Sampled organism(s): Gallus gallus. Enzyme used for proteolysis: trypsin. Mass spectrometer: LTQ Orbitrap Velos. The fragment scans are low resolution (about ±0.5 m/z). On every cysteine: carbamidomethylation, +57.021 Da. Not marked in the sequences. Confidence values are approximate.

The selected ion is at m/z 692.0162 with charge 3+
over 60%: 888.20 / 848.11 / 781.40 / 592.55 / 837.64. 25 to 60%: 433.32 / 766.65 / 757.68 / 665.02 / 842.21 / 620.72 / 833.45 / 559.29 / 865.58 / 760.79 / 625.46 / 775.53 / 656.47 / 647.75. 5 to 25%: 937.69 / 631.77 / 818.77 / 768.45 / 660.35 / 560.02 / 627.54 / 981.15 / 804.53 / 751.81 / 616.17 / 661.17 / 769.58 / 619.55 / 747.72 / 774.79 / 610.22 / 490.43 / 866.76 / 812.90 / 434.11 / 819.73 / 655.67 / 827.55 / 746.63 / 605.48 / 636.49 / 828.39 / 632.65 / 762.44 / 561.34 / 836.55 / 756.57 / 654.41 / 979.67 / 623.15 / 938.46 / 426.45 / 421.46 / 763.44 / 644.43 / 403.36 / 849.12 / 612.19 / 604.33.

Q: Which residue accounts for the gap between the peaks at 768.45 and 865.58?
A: Peak-to-peak difference 97.13; matches proline (P), residue mass 97.05.

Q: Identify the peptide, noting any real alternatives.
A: LSVTCMAQGFNPPHLFVR
Posterior probability: 0.99

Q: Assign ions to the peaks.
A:
* 403.36 = y3-18
* 421.46 = y3
* 433.32 = y7^2+
* 490.43 = y8^2+
* 561.34 = b5
* 592.55 = y10^2+ or y15^3+
* 605.48 = b11^2+
* 625.46 = y16^3+
* 656.47 = y11^2+
* 757.68 = y13^2+
* 768.45 = y6
* 769.58 = y6 isotope
* 827.55 = b15^2+
* 837.64 = y14^2+
* 865.58 = y7
* 866.76 = y7 isotope
* 888.20 = y15^2+
* 937.69 = y16^2+
* 979.67 = y8
* 981.15 = y17^2+